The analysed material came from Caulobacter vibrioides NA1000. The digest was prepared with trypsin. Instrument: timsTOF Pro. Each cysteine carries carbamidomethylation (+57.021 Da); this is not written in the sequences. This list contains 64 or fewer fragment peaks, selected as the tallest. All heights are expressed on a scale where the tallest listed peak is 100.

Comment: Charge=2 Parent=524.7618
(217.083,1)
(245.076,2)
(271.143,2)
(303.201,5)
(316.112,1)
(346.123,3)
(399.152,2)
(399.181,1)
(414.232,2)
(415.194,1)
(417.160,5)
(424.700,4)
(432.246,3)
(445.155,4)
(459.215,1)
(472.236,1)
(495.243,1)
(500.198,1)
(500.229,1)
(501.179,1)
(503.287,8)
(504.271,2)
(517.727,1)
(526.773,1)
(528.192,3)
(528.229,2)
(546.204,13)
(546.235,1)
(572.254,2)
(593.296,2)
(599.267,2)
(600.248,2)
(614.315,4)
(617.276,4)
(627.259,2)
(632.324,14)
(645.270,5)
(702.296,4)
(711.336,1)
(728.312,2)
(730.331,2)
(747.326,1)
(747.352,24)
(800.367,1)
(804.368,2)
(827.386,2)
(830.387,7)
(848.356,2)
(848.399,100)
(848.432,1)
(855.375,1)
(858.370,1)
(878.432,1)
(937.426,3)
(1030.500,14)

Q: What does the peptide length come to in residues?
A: Number of residues: 10.

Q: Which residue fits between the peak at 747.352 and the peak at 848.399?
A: gap=101.047; residue=threonine (T); residue mass=101.048

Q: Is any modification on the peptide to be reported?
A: No, none.

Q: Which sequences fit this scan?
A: SITDEAEVGK
Probability correct: 99%

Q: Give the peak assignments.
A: 217.083: internal TD; 245.076: internal DE; 303.201: y3; 316.112: internal DEA; 346.123: internal TDE; 399.181: b4-H2O; 414.232: y4-H2O; 417.160: internal TDEA; 424.700: y8^2; 432.246: y4; 445.155: internal DEAE; 472.236: y9-H2O^2; 503.287: y5; 528.229: b5-H2O; 546.235: b5; 599.267: b6-H2O; 614.315: y6-H2O; 617.276: b6; 632.324: y6; 728.312: b7-H2O; 730.331: y7-NH3; 747.352: y7; 827.386: b8-H2O; 830.387: y8-H2O; 848.399: y8

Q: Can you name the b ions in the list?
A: b5 and b6.